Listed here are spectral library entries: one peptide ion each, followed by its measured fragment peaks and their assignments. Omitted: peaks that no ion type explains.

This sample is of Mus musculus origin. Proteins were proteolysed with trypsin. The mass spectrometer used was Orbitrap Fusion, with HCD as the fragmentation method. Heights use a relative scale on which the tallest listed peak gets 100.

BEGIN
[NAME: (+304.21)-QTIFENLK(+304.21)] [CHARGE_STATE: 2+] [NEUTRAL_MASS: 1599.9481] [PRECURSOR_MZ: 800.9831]
120.081[16] [imm F] | 305.216[57] [tag ion] | 433.275[23] [b_1] | 451.323[100] [y_1] | 534.323[28] [b_2] | 564.408[13] [y_2] | 647.408[26] [b_3] | 791.976[14] [prec-H2O++] |
792.478[19] [prec-NH3++] | 794.476[12] [b_4] | 923.519[26] [b_5] | 954.566[31] [y_5] | 1037.567[27] [b_6] | 1067.648[11] [y_6] | 1150.647[20] [b_7]
END
Reliability: almost certain, 99%

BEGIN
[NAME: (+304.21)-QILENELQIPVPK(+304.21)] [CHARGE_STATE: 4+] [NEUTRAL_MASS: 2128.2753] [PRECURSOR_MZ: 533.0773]
101.071[2] [imm Q] | 102.055[3] [imm E] | 169.134[12] [internal PV-CO] | 197.129[10] [internal PV] | 226.082[4] [internal EN-H2O] | 242.150[3] [internal LQ] | 243.134[1] [internal LE] | 244.093[6] [internal EN] |
274.691[16] [y_2++] | 305.216[5] [tag ion] | 355.125[2] [internal ENE-H2O] | 373.136[3] [internal ENE] | 405.282[1] [a_1] | 433.275[35] [b_1] | 451.321[48] [y_1] | 518.365[15] [a_2] |
546.359[100] [b_2] | 548.375[35] [y_2] | 659.443[11] [b_3] | 744.497[4] [y_4] | 788.486[10] [b_4] | 902.528[3] [b_5] | 1031.571[11] [b_6] | 1144.655[3] [b_7] |
1272.726[2] [b_8]
END
Reliability: almost certain, 99%

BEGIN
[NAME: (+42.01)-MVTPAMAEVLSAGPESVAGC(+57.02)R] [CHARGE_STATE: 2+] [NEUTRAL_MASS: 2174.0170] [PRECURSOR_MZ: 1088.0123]
169.098[13] [internal PA] | 175.119[8] [y_1] | 227.103[8] [internal PE] | 270.144[5] [internal TPA] | 273.127[22] [b_2] | 284.126[5] [internal GPE] | 300.139[12] [internal PAM] | 356.165[7] [b_3-H2O] |
371.176[18] [internal PAMA] | 374.176[24] [b_3] | 500.219[40] [internal PAMAE] | 542.266[26] [b_5] | 599.286[16] [internal PAMAEV] | 649.309[12] [y_6] | 673.307[16] [b_6] | 744.344[10] [b_7] |
875.407[29] [y_8] | 932.429[100] [y_9] | 1003.464[38] [y_10] | 1090.498[73] [y_11] | 1203.581[43] [y_12] | 1302.652[21] [y_13] | 1431.692[16] [y_14] | 1502.736[23] [y_15]
END
Reliability: almost certain, 99%

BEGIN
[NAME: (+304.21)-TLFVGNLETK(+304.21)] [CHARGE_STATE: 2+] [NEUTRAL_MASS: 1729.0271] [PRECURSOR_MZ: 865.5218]
120.081[34] [imm F] | 305.216[41] [tag ion] | 406.264[48] [b_1] | 451.322[100] [y_1] | 519.348[35] [b_2] | 552.369[53] [y_2] | 666.419[56] [b_3] | 765.486[49] [b_4] |
908.552[33] [y_5] | 936.548[40] [b_6] | 965.563[71] [y_6] | 1064.624[40] [y_7] | 1211.712[18] [y_8] | 1324.793[20] [y_9]
END
Reliability: almost certain, 99%